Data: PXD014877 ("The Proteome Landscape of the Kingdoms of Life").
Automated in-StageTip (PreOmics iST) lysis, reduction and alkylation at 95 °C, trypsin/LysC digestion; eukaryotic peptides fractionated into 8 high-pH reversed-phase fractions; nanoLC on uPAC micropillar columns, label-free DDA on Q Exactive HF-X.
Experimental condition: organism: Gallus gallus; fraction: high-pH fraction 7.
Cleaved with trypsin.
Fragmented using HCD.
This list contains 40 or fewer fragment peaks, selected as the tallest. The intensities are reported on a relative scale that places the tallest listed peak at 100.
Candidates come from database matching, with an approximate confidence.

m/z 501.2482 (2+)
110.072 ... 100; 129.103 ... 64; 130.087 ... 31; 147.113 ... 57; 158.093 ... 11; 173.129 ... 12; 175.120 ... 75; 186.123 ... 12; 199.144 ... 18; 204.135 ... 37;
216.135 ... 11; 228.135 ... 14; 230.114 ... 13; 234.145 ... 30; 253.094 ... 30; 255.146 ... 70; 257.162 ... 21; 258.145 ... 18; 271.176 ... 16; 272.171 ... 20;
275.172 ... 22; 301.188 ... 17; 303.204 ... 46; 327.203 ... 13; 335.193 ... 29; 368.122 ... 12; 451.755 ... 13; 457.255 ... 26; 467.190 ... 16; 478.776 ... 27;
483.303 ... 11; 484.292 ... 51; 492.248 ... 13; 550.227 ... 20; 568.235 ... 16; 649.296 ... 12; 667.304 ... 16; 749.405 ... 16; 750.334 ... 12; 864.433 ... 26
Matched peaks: Imm-H at 110.072 | y1-H2O at 129.103 | y1-NH3 at 130.087 | y1 at 147.113 | y2-H2O at 216.135 | y2 at 234.145 | b2 at 253.094 | y3 at 335.193 | b3 at 368.122 | b4 at 467.190 | precursor-H2O(2+) at 492.248 | b5-H2O at 550.227 | b5 at 568.235 | b6-H2O at 649.296 | b6 at 667.304 | y7 at 749.405 | y8 at 864.433
Proposed sequence: HDDVTVTSK (very strong)
Modifications: none; Chemical formula: C41H68N12O17; Mass error: -0.7 ppm; Cleavages seen: 8 of 8; Neutral mass: 1000.482 Da; Order not fixed by the main ion series: none